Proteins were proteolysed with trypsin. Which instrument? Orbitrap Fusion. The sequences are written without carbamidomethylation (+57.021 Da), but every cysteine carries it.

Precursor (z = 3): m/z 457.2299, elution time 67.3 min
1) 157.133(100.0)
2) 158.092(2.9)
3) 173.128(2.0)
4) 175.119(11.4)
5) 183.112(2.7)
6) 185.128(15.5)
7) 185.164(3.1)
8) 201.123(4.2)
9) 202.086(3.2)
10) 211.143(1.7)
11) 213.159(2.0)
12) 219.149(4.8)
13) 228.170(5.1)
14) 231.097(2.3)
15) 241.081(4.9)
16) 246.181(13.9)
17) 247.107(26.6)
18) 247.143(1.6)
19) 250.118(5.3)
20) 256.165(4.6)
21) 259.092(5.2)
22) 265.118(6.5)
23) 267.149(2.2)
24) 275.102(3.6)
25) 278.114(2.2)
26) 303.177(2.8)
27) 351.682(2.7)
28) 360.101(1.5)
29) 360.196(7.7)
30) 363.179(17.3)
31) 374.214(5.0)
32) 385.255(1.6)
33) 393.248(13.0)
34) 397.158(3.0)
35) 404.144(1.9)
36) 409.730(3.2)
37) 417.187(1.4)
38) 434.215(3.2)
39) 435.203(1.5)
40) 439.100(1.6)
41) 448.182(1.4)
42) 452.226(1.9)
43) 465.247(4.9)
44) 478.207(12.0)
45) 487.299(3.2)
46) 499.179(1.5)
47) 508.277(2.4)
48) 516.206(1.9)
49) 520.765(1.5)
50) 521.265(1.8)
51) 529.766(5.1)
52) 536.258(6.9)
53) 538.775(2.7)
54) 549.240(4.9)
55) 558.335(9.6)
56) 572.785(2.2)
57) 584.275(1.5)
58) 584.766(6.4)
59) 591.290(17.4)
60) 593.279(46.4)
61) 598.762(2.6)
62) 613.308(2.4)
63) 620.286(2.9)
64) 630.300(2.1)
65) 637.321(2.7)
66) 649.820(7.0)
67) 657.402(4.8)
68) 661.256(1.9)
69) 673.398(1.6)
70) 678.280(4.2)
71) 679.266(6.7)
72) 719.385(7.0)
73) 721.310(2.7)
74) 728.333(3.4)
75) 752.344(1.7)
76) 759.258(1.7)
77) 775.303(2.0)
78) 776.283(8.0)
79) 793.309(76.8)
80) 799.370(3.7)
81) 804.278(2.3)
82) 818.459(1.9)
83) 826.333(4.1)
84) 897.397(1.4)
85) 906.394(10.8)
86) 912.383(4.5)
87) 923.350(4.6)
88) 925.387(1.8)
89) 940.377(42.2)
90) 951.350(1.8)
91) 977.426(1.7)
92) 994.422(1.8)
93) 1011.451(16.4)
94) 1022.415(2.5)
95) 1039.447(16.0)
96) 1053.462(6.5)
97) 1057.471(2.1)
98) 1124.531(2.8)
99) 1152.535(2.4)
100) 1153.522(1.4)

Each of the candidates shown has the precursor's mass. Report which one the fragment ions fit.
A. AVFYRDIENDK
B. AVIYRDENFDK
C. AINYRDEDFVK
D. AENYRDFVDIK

Candidate C, AINYRDEDFVK.

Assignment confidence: firm
Matched peaks:
157.133: a2
593.279: y9 2+
185.128: b2
246.181: y2
393.248: y3
649.820: y10 2+
536.258: y8 2+
584.766: y9-NH3 2+
228.170: y2-H2O
549.240: int(NYRD)
434.215: int(NYR)
620.286: y5-NH3
637.321: y5
508.277: y4
516.206: int(RDED)
752.344: y6
977.426: b8
360.101: int(DED)
584.275: y9-H2O 2+
Probably co-isolated: EYEEVKLDGMR (3+, m/z 456.89): y1 175.119, y3 363.179, y4 478.207, y5 591.290, y6 719.385